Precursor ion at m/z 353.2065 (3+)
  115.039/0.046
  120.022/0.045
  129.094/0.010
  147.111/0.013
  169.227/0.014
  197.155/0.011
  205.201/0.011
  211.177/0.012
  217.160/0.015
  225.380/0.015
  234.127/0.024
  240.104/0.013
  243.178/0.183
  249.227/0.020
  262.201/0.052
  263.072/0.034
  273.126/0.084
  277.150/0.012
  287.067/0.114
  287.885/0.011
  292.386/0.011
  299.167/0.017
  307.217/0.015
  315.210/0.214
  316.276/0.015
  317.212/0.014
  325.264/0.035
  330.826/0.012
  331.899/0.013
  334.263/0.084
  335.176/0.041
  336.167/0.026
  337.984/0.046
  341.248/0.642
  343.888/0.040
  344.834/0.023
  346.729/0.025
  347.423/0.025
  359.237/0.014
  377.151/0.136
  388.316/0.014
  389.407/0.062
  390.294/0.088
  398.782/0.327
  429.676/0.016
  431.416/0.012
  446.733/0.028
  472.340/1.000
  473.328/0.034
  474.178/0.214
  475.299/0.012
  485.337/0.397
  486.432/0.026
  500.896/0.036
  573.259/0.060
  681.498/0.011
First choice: GGFDPVPLKK
Certainty: 90%
PTMs: none | Formula: C50H80N12O13 | Monoisotopic mass: 1056.5968 Da | Error: +0.8 ppm | Protein's organism: Staphylococcus aureus
Fragment ions: 341.248 [y6^2+], 485.337 [y4], 243.178 [y4^2+], 377.151 [b4], 573.259 [b6], 234.127 [a3], 147.111 [y1]

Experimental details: This one is from Staphylococcus aureus subsp. aureus str. Newman. Sample conditions: strain: Newman; material: cells; medium: chemically defined medium without methionine; treatment: methionine addition after methionine deprivation; dose: 10 mM methionine; time: 60 min after methionine addition; method: Orbitrap Elite, label-free. Digestion protease: trypsin. Spectra were acquired by CID fragmentation.